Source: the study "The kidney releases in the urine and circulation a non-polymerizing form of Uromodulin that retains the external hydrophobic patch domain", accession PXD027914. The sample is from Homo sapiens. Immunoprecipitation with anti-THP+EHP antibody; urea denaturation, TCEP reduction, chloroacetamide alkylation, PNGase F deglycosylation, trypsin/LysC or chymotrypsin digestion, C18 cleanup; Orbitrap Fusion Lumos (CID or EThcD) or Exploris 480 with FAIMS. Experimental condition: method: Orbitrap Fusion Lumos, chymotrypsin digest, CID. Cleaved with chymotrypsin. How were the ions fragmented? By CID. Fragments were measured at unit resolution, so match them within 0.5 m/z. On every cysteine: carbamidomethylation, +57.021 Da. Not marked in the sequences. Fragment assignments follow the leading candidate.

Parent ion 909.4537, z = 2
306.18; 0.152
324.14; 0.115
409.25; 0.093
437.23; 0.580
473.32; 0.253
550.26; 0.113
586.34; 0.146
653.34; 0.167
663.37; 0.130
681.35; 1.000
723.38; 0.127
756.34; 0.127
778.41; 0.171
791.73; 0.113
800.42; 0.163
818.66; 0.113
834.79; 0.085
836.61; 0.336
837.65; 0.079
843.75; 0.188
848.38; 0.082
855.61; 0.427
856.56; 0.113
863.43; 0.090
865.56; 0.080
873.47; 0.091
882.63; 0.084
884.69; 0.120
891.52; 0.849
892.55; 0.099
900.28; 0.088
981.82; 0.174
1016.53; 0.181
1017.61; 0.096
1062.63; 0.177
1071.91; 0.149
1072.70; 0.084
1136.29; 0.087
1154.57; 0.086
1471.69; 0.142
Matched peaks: 756.34 = b7+ | 778.41 = y7+ | 800.42 = b14++ | 900.28 = precursor-H2O++ | 1062.63 = y9+ | 1154.57 = b10+ | 1471.69 = b13+
Assignment: MPNLNADQRNGFIQSL
Assignment confidence: confident
Could also be: nothing close
PTMs: none
Elemental formula: C77H124N24O25S
Calculated mass: 1816.8890 Da
Intensity explained: 13%
Bond coverage: 5 of 15
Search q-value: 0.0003
Protein match: Immunoglobulin G-binding protein A (spa, P38507)
Protein positions: 53-68
Measured neutral mass: 1816.893 Da
Cleavage: one end was not made by the enzyme